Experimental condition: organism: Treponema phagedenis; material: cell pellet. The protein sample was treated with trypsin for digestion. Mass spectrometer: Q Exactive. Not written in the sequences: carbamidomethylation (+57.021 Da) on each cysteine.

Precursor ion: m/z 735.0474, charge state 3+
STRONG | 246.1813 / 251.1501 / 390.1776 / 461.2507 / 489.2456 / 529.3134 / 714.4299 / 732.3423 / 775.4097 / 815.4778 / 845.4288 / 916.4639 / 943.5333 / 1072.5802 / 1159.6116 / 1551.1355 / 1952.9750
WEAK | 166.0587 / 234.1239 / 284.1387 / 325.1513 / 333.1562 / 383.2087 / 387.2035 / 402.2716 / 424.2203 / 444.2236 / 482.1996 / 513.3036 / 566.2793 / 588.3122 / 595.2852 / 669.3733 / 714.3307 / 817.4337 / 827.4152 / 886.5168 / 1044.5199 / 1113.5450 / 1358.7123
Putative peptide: IHHTNEIAQSEGATGKPWVK
Chance of being right: 99%
Modifications: none
Error: +1.0 ppm
Share of listed intensity explained: 73%
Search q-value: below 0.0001
Observed mass: 2202.120 Da
Stretches of unproven order: I1-H2, H3-E6, G15-K16, P17-W18, V19-K20
Annotation: 246.1813 -> y2 | 251.1501 -> b2 | 284.1387 -> int PW | 383.2087 -> int PWV | 482.1996 -> int HTNE | 529.3134 -> y4 | 566.2793 -> b10++ | 714.3307 -> b6-H2O | 714.4299 -> y6 | 732.3423 -> b6 | 815.4778 -> y7 | 817.4337 -> a7 | 827.4152 -> b7-H2O | 845.4288 -> b7 | 886.5168 -> y8 | 916.4639 -> b8 | 943.5333 -> y9 | 1044.5199 -> b9 | 1072.5802 -> y10 | 1113.5450 -> b10-H2O | 1159.6116 -> y11 | 1358.7123 -> y13 | 1952.9750 -> y18